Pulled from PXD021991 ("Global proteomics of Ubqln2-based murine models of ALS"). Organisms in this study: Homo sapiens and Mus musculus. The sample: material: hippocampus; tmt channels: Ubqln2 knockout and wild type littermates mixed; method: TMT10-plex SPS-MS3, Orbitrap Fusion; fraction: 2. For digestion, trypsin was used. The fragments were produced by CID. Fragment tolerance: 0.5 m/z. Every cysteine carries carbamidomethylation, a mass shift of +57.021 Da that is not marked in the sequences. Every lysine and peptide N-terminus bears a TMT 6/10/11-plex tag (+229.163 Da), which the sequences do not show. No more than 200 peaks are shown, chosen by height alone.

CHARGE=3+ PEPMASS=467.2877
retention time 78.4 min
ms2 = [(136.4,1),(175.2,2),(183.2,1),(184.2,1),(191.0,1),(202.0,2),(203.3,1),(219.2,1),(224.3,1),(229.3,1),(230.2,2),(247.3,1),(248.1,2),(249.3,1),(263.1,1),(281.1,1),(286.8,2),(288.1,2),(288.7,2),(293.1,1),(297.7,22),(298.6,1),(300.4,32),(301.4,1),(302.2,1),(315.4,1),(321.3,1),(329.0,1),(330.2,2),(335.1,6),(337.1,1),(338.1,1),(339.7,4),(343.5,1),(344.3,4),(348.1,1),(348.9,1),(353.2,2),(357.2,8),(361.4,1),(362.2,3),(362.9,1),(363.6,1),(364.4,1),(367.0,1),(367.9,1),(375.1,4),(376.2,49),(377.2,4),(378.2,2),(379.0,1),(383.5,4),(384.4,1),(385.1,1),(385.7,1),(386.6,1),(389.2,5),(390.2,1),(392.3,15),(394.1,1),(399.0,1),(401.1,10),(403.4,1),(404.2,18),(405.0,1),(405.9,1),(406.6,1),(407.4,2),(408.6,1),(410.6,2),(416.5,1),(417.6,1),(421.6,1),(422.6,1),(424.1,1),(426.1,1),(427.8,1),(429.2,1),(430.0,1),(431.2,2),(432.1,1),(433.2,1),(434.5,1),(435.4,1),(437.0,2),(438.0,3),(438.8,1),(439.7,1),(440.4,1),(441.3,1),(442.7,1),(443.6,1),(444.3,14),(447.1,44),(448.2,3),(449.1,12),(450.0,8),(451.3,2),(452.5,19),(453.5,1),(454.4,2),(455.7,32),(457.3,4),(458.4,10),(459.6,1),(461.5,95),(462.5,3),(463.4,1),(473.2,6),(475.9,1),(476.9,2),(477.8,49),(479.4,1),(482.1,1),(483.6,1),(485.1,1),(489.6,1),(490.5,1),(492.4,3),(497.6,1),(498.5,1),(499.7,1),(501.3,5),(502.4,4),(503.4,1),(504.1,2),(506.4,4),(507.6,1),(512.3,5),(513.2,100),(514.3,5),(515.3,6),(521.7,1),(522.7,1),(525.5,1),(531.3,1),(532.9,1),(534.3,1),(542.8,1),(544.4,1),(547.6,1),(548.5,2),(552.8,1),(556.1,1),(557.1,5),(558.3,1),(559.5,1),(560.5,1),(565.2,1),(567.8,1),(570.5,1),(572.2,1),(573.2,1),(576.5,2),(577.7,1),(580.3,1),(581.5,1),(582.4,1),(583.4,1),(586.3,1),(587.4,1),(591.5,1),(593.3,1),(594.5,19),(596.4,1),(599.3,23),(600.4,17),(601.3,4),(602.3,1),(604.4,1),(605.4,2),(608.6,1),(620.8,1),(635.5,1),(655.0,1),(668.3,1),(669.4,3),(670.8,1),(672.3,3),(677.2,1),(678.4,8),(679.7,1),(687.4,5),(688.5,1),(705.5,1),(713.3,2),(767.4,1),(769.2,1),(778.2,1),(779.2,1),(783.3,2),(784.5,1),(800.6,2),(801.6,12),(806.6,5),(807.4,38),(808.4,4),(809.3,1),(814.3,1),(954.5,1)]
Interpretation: LTGVSNPITIR (99%)
Precursor mass error: +1.1 ppm
Intensity explained: 27%
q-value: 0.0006
From protein: Noelin-2 (Olfm2, Q8BM13)
Residues: 192-202
Taxon: Mus musculus
Observed mass: 1398.841 Da
Peak annotations: 389.2 is y3 | 599.3 is y5 | 300.4 is y5²⁺ | 357.2 is y6²⁺ | 444.3 is b2 | 501.3 is b3 | 687.4 is b5 | 344.3 is b5²⁺ | 801.6 is b6 | 506.4 is b8²⁺ | 669.4 is b5-H2O | 473.2 is a3 | 392.3 is b6-H2O²⁺ or y7-NH3²⁺ | 401.1 is y7²⁺ or b6²⁺ | 461.5 is parent-H2O³⁺ | 390.2 is y3 13C | 688.5 is b5 13C